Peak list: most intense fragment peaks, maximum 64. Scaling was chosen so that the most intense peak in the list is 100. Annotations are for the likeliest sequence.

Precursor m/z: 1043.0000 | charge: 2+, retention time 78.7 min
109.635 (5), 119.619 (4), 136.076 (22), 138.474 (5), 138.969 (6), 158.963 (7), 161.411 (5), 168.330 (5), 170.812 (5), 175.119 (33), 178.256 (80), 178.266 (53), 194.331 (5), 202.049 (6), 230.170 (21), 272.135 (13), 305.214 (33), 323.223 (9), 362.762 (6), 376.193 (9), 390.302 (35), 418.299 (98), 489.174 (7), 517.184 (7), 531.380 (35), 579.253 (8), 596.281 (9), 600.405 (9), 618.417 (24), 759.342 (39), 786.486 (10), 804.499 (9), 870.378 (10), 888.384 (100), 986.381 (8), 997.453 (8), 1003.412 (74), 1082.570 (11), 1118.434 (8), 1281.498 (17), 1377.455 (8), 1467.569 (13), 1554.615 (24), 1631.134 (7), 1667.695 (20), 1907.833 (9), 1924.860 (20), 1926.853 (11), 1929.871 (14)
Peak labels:
y1+ 175.119
y3+ 376.193
y5+ 596.281
y6+ 759.342
y7+ 888.384
y8+ 1003.412
y9+ 1118.434
y10+ 1281.498
y11+ 1467.569
y12+ 1554.615
y13+ 1667.695
b1+ 418.299
b2+ 531.380
b3+ 618.417
b4+ 804.499
b6+ 1082.570
y2-NH3+ 272.135
y5-NH3+ 579.253
y7-H2O+ 870.378
y8-NH3+ 986.381
b3-H2O+ 600.405
b4-H2O+ 786.486
a1+ 390.302
immonium Y 136.076
whole tag 305.214
Possible sequences:
- (tmtpro)-LISWYDN(deam)EYGYSNR (0.99)
Monoisotopic mass: 2083.9812 Da
Mass error: +2.0 ppm
Share of listed intensity explained: 68%
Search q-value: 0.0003
Precursor neutral mass: 2083.985 Da

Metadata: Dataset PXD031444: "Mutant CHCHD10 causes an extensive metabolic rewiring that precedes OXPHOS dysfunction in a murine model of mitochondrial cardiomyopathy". The sample was taken from Mus musculus. Conditions of this sample: material: heart. The proteins were cleaved with trypsin. Instrument and fragmentation method: Orbitrap Fusion Lumos, HCD.